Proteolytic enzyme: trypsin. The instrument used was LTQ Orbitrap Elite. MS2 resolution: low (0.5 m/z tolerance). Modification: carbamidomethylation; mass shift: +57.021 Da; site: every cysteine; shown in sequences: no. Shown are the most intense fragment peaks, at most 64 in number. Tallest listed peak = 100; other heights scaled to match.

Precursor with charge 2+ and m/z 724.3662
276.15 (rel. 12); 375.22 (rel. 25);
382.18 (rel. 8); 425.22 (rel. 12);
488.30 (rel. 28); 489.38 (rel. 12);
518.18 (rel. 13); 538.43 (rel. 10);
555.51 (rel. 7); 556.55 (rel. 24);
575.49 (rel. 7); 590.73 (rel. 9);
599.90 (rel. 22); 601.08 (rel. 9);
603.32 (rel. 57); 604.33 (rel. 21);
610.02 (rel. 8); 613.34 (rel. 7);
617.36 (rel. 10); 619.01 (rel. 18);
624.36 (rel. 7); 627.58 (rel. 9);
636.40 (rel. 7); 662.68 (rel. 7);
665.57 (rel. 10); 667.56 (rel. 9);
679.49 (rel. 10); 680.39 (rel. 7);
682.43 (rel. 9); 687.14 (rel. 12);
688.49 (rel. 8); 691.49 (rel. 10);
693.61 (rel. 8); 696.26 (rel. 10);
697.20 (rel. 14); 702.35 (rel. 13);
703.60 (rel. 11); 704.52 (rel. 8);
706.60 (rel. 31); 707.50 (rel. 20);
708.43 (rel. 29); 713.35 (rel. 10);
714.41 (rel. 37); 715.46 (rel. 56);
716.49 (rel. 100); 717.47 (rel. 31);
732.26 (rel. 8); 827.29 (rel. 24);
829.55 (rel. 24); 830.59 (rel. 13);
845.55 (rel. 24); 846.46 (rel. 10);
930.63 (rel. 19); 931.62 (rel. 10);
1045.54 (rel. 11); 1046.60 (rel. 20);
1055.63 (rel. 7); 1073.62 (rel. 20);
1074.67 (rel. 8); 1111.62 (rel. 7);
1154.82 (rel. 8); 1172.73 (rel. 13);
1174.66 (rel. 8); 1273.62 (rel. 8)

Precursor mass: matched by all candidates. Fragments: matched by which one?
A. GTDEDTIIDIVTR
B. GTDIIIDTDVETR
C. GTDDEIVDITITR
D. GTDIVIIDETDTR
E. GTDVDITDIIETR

Answer: A, GTDEDTIIDIVTR.

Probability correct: 0.99
Assigned peaks: y2 276.15, y3 375.22, y4 488.30, y4 isotope 489.38, b5 518.18, y5 603.32, y5 isotope 604.33, y11-H2O^2+ 636.40, b7-H2O 714.41, prec-H2O^2+ 715.46, y6 716.49, y6 isotope 717.47, b7 732.26, b8-H2O 827.29, y7 829.55, y7 isotope 830.59, b8 845.55, b8 isotope 846.46, y8 930.63, y8 isotope 931.62, y9 1045.54, b10-H2O 1055.63, b10 1073.62, b10 isotope 1074.67, b11-H2O 1154.82, b11 1172.73, y10 1174.66, b12 1273.62